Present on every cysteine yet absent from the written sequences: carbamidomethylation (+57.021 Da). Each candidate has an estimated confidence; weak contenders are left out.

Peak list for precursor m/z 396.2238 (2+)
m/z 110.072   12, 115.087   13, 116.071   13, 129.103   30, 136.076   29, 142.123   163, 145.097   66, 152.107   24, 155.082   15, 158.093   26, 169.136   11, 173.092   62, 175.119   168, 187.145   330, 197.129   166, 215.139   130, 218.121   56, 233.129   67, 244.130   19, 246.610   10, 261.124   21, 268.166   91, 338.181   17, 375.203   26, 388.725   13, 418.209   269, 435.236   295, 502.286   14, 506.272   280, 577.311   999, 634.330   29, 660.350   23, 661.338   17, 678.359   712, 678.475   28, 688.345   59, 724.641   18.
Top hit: ITAAPYR
Confidence: 0.99
Alternatives: none found
Calculated monoisotopic mass: 790.4337 Da | Precursor error: -0.9 ppm | Explained intensity: 88% | Backbone bonds with an ion: 6 of 6 | Order not shown by the fragments: none
Assignments:
  136.08 immonium Y
  145.10 int(TA-CO)
  155.08 int(TA-H2O)
  158.09 y(1)-NH3
  173.09 int(TA)
  175.12 y(1)
  187.15 a(2)
  197.13 b(2)-H2O
  215.14 b(2)
  233.13 int(PY-CO)
  244.13 int(TAA)
  261.12 int(PY)
  268.17 b(3)-H2O
  338.18 y(2)
  418.21 y(3)-NH3
  435.24 y(3)
  506.27 y(4)
  577.31 y(5)
  660.35 y(6)-H2O
  661.34 y(6)-NH3
  678.36 y(6)

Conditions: Organism(s): Homo sapiens. The fragments were produced by HCD.